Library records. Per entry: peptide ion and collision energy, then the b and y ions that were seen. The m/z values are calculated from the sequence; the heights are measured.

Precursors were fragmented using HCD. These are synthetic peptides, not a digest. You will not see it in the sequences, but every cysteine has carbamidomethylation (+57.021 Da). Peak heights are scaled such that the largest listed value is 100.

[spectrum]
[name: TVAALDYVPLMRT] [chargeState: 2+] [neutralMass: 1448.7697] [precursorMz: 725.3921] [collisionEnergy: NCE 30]
|| M/Z || Intensity || ion ||
|| 120.066 || 5 || y(1) ||
|| 201.123 || 54 || b(2) ||
|| 272.160 || 56 || b(3) ||
|| 276.167 || 6 || y(2) ||
|| 343.198 || 36 || b(4) ||
|| 407.207 || 4 || y(3) ||
|| 456.282 || 4 || b(5) ||
|| 554.297 || 2 || y(9)²⁺ ||
|| 571.309 || 6 || b(6) ||
|| 617.344 || 100 || y(5) ||
|| 716.412 || 31 || y(6) ||
|| 734.372 || 3 || b(7) ||
|| 833.440 || 2 || b(8) ||
|| 879.476 || 52 || y(7) ||
|| 994.503 || 72 || y(8) ||
|| 1107.587 || 40 || y(9) ||
|| 1178.624 || 26 || y(10) ||
|| 1249.661 || 44 || y(11) ||

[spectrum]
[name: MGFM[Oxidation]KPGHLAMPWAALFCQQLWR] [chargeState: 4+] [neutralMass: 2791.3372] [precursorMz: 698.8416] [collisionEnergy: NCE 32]
|| M/Z || Intensity || ion ||
|| 175.119 || 56 || y(1) ||
|| 336.138 || 10 || b(3) ||
|| 361.198 || 57 || y(2) ||
|| 445.719 || 14 || y(6)²⁺ ||
|| 474.282 || 30 || y(3) ||
|| 483.173 || 12 || b(4) ||
|| 519.253 || 12 || y(7)²⁺ ||
|| 524.582 || 8 || b(14)³⁺ ||
|| 543.765 || 26 || b(10)²⁺ ||
|| 602.341 || 32 || y(4) ||
|| 609.285 || 33 || b(11)²⁺ ||
|| 657.811 || 11 || b(12)²⁺ ||
|| 730.399 || 65 || y(5) ||
|| 750.851 || 34 || b(13)²⁺ ||
|| 786.370 || 76 || b(14)²⁺ ||
|| 821.888 || 100 || b(15)²⁺ ||
|| 873.416 || 11 || b(22)³⁺ ||
|| 878.430 || 27 || b(16)²⁺ ||
|| 890.430 || 99 || y(6) ||
|| 951.964 || 6 || b(17)²⁺ ||
|| 1037.499 || 88 || y(7) ||
|| 1086.522 || 10 || b(10) ||
|| 1150.583 || 15 || y(8) ||
|| 1217.563 || 24 || b(11) ||
|| 1221.620 || 10 || y(9) ||

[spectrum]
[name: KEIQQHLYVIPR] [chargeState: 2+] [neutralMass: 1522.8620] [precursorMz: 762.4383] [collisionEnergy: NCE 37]
|| M/Z || Intensity || ion ||
|| 175.119 || 28 || y(1) ||
|| 258.145 || 11 || b(2) ||
|| 272.172 || 55 || y(2) ||
|| 371.229 || 11 || b(3) ||
|| 385.256 || 28 || y(3) ||
|| 449.269 || 5 || y(7)²⁺ ||
|| 484.324 || 22 || y(4) ||
|| 499.287 || 5 || b(4) ||
|| 633.870 || 5 || y(10)²⁺ ||
|| 647.388 || 66 || y(5) ||
|| 698.391 || 100 || y(11)²⁺ ||
|| 760.472 || 54 || y(6) ||
|| 764.405 || 5 || b(6) ||
|| 877.489 || 5 || b(7) ||
|| 897.531 || 75 || y(7) ||
|| 1025.589 || 40 || y(8) ||
|| 1040.552 || 10 || b(8) ||
|| 1139.621 || 5 || b(9) ||
|| 1153.648 || 34 || y(9) ||
|| 1266.732 || 21 || y(10) ||
|| 1395.774 || 11 || y(11) ||

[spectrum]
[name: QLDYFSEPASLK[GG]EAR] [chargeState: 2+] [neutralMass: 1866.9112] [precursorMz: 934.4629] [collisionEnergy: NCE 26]
|| M/Z || Intensity || ion ||
|| 175.119 || 2 || y(1) ||
|| 242.150 || 7 || b(2) ||
|| 246.156 || 4 || y(2) ||
|| 357.177 || 10 || b(3) ||
|| 375.199 || 4 || y(3) ||
|| 493.275 || 3 || y(8)²⁺ ||
|| 520.240 || 6 || b(4) ||
|| 601.312 || 1 || y(10)²⁺ ||
|| 617.337 || 6 || y(4) ||
|| 667.309 || 7 || b(5) ||
|| 674.846 || 3 || y(11)²⁺ ||
|| 730.421 || 3 || y(5) ||
|| 754.341 || 2 || b(6) ||
|| 756.378 || 2 || y(12)²⁺ ||
|| 813.892 || 4 || y(13)²⁺ ||
|| 817.453 || 7 || y(6) ||
|| 870.434 || 3 || y(14)²⁺ ||
|| 883.383 || 8 || b(7) ||
|| 888.490 || 3 || y(7) ||
|| 985.543 || 100 || y(8) ||
|| 1114.585 || 19 || y(9) ||
|| 1201.617 || 46 || y(10) ||
|| 1348.686 || 25 || y(11) ||
|| 1511.749 || 7 || y(12) ||
|| 1626.776 || 8 || y(13) ||

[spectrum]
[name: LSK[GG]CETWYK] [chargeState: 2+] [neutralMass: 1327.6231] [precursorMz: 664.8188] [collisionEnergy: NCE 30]
|| M/Z || Intensity || ion ||
|| 147.113 || 43 || y(1) ||
|| 201.123 || 12 || b(2) ||
|| 310.176 || 55 || y(2) ||
|| 443.261 || 16 || b(3) ||
|| 496.255 || 27 || y(3) ||
|| 564.761 || 55 || y(7)²⁺ ||
|| 597.303 || 29 || y(4) ||
|| 603.292 || 2 || b(4) ||
|| 608.277 || 76 || y(8)²⁺ ||
|| 726.346 || 27 || y(5) ||
|| 732.334 || 4 || b(5) ||
|| 833.382 || 5 || b(6) ||
|| 886.376 || 100 || y(6) ||
|| 1019.461 || 7 || b(7) ||
|| 1128.514 || 26 || y(7) ||
|| 1182.525 || 4 || b(8) ||
|| 1215.546 || 27 || y(8) ||

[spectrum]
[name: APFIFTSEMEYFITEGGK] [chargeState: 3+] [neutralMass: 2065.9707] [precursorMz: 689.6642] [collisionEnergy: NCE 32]
|| M/Z || Intensity || ion ||
|| 147.113 || 24 || y(1) ||
|| 169.097 || 24 || b(2) ||
|| 204.134 || 20 || y(2) ||
|| 261.156 || 100 || y(3) ||
|| 316.166 || 45 || b(3) ||
|| 390.198 || 11 || y(4) ||
|| 429.250 || 30 || b(4) ||
|| 491.246 || 76 || y(5) ||
|| 576.318 || 24 || b(5) ||
|| 604.330 || 53 || y(6) ||
|| 677.366 || 16 || b(6) ||
|| 751.398 || 88 || y(7) ||
|| 764.398 || 12 || b(7) ||
|| 893.440 || 65 || b(8) ||
|| 914.462 || 64 || y(8) ||
|| 1024.481 || 38 || b(9) ||
|| 1043.504 || 19 || y(9) ||
|| 1153.523 || 49 || b(10) ||
|| 1316.587 || 11 || b(11) ||

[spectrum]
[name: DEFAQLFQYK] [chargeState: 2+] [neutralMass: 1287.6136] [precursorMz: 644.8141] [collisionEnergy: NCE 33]
|| M/Z || Intensity || ion ||
|| 147.113 || 10 || y(1) ||
|| 245.077 || 100 || b(2) ||
|| 310.176 || 31 || y(2) ||
|| 392.145 || 32 || b(3) ||
|| 413.727 || 1 || y(6)²⁺ ||
|| 438.235 || 18 || y(3) ||
|| 463.182 || 10 || b(4) ||
|| 585.303 || 45 || y(4) ||
|| 591.241 || 3 || b(5) ||
|| 698.387 || 39 || y(5) ||
|| 704.325 || 3 || b(6) ||
|| 826.446 || 33 || y(6) ||
|| 897.483 || 49 || y(7) ||
|| 1044.551 || 24 || y(8) ||

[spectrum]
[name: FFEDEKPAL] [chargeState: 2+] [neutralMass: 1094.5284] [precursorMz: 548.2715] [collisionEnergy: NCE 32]
|| M/Z || Intensity || ion ||
|| 132.102 || 18 || y(1) ||
|| 203.139 || 6 || y(2) ||
|| 295.144 || 50 || b(2) ||
|| 300.192 || 73 || y(3) ||
|| 428.287 || 21 || y(4) ||
|| 474.737 || 10 || y(8)²⁺ ||
|| 557.329 || 28 || y(5) ||
|| 668.256 || 3 || b(5) ||
|| 672.356 || 49 || y(6) ||
|| 801.399 || 100 || y(7) ||
|| 948.467 || 31 || y(8) ||
|| 964.441 || 4 || b(8) ||